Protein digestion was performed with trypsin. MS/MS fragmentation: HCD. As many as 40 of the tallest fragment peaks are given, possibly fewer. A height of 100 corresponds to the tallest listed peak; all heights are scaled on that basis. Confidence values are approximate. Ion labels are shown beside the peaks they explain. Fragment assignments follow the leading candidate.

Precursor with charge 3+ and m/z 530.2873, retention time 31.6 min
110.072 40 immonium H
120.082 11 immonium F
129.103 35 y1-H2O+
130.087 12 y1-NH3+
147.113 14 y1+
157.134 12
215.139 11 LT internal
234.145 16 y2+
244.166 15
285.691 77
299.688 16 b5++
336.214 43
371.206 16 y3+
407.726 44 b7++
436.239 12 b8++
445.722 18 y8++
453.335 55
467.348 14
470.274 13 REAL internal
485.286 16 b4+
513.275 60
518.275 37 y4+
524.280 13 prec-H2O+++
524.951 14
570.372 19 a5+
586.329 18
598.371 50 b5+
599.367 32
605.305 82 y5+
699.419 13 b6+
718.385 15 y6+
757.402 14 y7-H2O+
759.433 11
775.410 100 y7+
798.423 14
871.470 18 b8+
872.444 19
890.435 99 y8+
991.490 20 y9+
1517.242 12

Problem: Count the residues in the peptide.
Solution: It has 14 residues.

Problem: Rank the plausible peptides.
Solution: KREALTN(deam)GLSFHSK - 99%

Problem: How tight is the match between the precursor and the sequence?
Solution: Theoretical m/z 530.2862; mass error +2.0 ppm.

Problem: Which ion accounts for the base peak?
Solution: It is y7+ at m/z 775.410: the last 7 residues (GLSFHSK), charge 1+.